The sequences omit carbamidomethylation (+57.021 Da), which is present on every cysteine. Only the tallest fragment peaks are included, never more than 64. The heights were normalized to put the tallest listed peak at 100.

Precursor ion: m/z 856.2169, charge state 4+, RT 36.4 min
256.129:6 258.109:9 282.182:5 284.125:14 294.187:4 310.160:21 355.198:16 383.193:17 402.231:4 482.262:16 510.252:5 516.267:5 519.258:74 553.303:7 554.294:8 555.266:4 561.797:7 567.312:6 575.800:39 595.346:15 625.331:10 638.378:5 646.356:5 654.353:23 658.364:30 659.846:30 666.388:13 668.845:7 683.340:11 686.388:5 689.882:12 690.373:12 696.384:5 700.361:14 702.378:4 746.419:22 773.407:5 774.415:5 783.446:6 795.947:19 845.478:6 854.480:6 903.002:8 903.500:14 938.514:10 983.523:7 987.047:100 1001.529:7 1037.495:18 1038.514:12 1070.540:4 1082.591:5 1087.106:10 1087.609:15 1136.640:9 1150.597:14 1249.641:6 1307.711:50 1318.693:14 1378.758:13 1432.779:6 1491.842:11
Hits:
1. SPAVQAEK(bio)LVSIPADVVLAPQVEAPRQPTGK 90%
Chemical formula: C152H253N41O46S
Mass error: -1.6 ppm
Explained intensity: 81%
Cleavages seen: 22 of 30
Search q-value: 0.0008
Protein match: Phosphoribosyl transferase (HNV28_31810, A0A7Y4IP55)
Location: 40-70
Taxon: Myxococcus xanthus
Observed mass: 3420.838 Da
Fragment annotation: b3 at 256.129; internal IPA at 282.182; internal PAD at 284.125; b4 at 355.198; internal PADV at 383.193; y4 at 402.231; internal PADVV at 482.262; b8-H2O^2 at 510.252; b8^2 at 519.258; b6 at 554.294; b9^2 at 575.800; internal PADVVL at 595.346; b10^2 at 625.331; y12^2 at 654.353; y19^3 at 658.364; b11-H2O^2 at 659.846; b11^2 at 668.845; b7 at 683.340; y6 at 686.388; y13^2 at 689.882; y14^2 at 746.419; y7 at 783.446; y15^2 at 795.947; y16^2 at 845.478; y8 at 854.480; y17^2 at 903.002; y17^2 isotope at 903.500; y18^2 at 938.514; y9 at 983.523; y19^2 at 987.047; b8 at 1037.495; y10 at 1082.591; y21^2 at 1087.106; y21^2 isotope at 1087.609; y22^2 at 1136.640; b9 at 1150.597; b10 at 1249.641; y12 at 1307.711; b11-H2O at 1318.693; y13 at 1378.758; y14 at 1491.842

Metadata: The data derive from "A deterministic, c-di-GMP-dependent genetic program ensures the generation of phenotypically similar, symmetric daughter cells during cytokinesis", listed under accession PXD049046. The analysed material came from Myxococcus xanthus. Sample details: material: cells; treatment: biotin 100 µM and cephalexin 35 µg/ml; time: 4 h; medium: 1% CTT liquid medium; extract: streptavidin enrichment of biotinylated proteins, on-bead tryptic digest. Enzymatic digestion was performed using trypsin. Acquisition: HCD on Orbitrap Exploris 480.